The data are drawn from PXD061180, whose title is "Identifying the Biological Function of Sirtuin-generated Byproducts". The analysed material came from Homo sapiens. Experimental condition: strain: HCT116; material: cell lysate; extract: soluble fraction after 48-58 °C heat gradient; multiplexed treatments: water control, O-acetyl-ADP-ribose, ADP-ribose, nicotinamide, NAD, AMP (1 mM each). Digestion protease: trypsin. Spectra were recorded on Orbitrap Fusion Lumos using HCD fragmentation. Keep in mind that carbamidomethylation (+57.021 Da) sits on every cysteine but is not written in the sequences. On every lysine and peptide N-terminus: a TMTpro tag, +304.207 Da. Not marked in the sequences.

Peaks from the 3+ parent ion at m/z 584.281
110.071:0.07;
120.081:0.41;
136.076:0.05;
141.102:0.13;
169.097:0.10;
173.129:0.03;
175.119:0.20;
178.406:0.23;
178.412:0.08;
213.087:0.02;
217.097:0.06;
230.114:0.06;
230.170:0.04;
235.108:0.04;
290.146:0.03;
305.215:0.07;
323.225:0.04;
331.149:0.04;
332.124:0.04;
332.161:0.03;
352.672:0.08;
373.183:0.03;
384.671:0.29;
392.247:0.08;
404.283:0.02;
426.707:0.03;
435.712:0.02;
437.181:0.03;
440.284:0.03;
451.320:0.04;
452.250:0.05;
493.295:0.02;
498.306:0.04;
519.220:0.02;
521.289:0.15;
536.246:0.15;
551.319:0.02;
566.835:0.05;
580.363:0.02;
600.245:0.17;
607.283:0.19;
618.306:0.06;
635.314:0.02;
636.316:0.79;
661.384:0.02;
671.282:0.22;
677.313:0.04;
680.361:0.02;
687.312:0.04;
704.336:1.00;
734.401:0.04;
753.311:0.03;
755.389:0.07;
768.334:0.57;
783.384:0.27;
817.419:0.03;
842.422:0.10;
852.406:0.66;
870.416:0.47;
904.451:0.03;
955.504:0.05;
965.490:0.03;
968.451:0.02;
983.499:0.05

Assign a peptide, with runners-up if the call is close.
SEDFSLPAYM[Oxidation]DR (0.99)

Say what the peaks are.
120.081	Imm-F
136.076	Imm-Y
141.102	int. PA-CO
169.097	int. PA
175.119	y1
217.097	int. FS-H2O
235.108	int. FS
290.146	y2
305.215	intact tag
332.161	int. PAY
352.672	y6-CH4SO++
373.183	y3-CH4SO
384.671	y6++
392.247	b1
437.181	y3
493.295	a2
521.289	b2
536.246	y4-CH4SO
600.245	y4
607.283	y5-CH4SO
618.306	b3-H2O
636.316	b3
671.282	y5
704.336	y6-CH4SO
755.389	a4
768.334	y6
783.384	b4
817.419	y7-CH4SO
842.422	a5
852.406	b5-H2O
870.416	b5
904.451	y8-CH4SO
955.504	a6
965.490	b6-H2O
968.451	y8
983.499	b6

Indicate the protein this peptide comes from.
Cytochrome c oxidase subunit 4 isoform 1, mitochondrial (COX4I1, P13073), residues 30 to 41.

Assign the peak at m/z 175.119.
Ion y1 is the peak at m/z 175.119: the last residue (R), charge 1+.

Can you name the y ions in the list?
y1, y2, y3, y4, y5, y6 and y8.

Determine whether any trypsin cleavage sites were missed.
No missed sites.